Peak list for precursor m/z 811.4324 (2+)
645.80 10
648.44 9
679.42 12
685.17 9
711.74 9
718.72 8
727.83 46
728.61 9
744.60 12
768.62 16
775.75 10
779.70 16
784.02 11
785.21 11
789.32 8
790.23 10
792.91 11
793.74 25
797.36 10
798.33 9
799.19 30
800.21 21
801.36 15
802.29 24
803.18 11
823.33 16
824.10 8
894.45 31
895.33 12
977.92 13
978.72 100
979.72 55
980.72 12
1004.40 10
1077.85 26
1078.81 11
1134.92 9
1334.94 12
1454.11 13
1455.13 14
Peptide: SLNETPHVVELDLR, high, 99%
Molecular formula: C70H116N20O24 | Precursor mass error: +1.9 ppm | Backbone bonds with an ion: 6 of 13 | Protein match: Uncharacterized protein GRXc5-1 (GRXc5-2, D8RV58) | Location: 61-74 | Taxon: Selaginella moellendorffii
Ion assignments:
645.80 10 y5 or y11-H2O++
648.44 9 unassigned
679.42 12 unassigned
685.17 9 unassigned
711.74 9 y12++
718.72 8 unassigned
727.83 46 unassigned
728.61 9 unassigned
744.60 12 y6
768.62 16 unassigned
775.75 10 unassigned
779.70 16 b7
784.02 11 unassigned
785.21 11 unassigned
789.32 8 unassigned
790.23 10 unassigned
792.91 11 unassigned
793.74 25 unassigned
797.36 10 unassigned
798.33 9 unassigned
799.19 30 unassigned
800.21 21 unassigned
801.36 15 unassigned
802.29 24 unassigned
803.18 11 unassigned
823.33 16 unassigned
824.10 8 unassigned
894.45 31 unassigned
895.33 12 unassigned
977.92 13 b9
978.72 100 unassigned
979.72 55 unassigned
980.72 12 unassigned
1004.40 10 unassigned
1077.85 26 y9
1078.81 11 y9 13C
1134.92 9 unassigned
1334.94 12 b12
1454.11 13 unassigned
1455.13 14 unassigned

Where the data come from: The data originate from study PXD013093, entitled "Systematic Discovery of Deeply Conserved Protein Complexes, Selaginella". The sample comes from Selaginella moellendorffii. Conditions of this sample: run type: fraction series; material: green tissue; extract: native protein extract, size exclusion chromatography; fraction: SEC fraction 26. Peptides were generated by digestion with trypsin. Instrument used: Orbitrap Fusion Lumos. Fragment m/z values are accurate only to about 0.5.